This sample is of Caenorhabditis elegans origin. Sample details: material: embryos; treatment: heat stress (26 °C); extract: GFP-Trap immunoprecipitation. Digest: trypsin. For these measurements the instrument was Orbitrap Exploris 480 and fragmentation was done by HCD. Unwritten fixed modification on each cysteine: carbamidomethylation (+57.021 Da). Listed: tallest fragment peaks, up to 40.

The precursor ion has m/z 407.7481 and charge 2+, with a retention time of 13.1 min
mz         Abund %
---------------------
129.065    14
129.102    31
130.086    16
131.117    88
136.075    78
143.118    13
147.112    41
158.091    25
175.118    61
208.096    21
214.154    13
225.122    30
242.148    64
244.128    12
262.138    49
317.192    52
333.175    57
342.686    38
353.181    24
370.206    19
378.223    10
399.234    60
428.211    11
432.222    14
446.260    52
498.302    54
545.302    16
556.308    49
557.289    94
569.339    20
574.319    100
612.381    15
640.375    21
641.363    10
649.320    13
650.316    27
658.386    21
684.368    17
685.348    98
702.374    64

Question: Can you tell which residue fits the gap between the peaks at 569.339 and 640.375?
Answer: Here the gap is 71.036, a match for alanine (A) with its residue mass of 71.037.

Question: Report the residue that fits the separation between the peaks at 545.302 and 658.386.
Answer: Measured gap 113.084 versus residue mass 113.084: a match to leucine or isoleucine (L/I).

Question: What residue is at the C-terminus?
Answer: The residue is arginine (R).

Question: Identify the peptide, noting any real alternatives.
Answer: RLIDAAR
Confidence: high
Other contenders: none

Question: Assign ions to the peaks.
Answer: y1-NH3 = 158.091; y1 = 175.118; y3 = 317.192; prec-NH3++ = 399.234; y4 = 432.222; b4 = 498.302; y5 = 545.302; b5 = 569.339; a6 = 612.381; b6 = 640.375; y6-NH3 = 641.363; y6 = 658.386

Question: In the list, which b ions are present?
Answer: b4, b5 and b6.

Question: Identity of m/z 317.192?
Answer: The ion y3 gives the peak at m/z 317.192; it corresponds to the last 3 residues (AAR), charge 1+.